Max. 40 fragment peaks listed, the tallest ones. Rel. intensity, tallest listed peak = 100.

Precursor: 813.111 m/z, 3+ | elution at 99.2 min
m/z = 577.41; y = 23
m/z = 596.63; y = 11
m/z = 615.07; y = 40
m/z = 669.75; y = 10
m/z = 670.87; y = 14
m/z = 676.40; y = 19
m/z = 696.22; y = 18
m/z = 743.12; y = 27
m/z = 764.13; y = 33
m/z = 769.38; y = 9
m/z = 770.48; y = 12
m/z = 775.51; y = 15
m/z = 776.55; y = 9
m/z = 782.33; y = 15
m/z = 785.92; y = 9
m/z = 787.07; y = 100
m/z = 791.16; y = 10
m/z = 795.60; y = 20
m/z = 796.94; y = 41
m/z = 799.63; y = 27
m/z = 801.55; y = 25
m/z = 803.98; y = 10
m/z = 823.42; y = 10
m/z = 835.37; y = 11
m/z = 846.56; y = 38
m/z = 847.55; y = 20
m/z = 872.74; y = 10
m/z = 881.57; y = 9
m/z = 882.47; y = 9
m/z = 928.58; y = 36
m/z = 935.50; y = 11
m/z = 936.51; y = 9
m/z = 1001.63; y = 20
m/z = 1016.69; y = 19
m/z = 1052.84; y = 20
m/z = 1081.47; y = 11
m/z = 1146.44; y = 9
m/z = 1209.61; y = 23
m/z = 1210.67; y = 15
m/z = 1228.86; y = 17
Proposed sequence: [+57.0215]-YNTFGEALKQPDGIAVVGIFLK
Assignment confidence: leaning, 70%
Close rivals: none found
Neutral mass: 2436.311 Da
Peak annotations: y5 = 577.41 | y12^2 = 615.07 | y6 = 676.40 | y14^2 = 743.12 | b6 = 769.38 | y7 = 775.51 | y7+i = 776.55 | y15^2 = 799.63 | y16^2 = 835.37 | y8 = 846.56 | y8+i = 847.55 | b16^2 = 881.57 | b8-18 = 935.50 | y19^2 = 1001.63 | y10 = 1016.69 | b9 = 1081.47 | b21^2 = 1146.44 | b10 = 1209.61 | b10+i = 1210.67 | y12 = 1228.86

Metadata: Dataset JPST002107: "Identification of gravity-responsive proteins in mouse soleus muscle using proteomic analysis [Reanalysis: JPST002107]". Sample source (organism): Mus musculus. The proteins underwent trypsin digestion. The mass spectrometer used was LTQ Orbitrap Elite, with CID as the fragmentation method. Fragment tolerance: 0.5 m/z.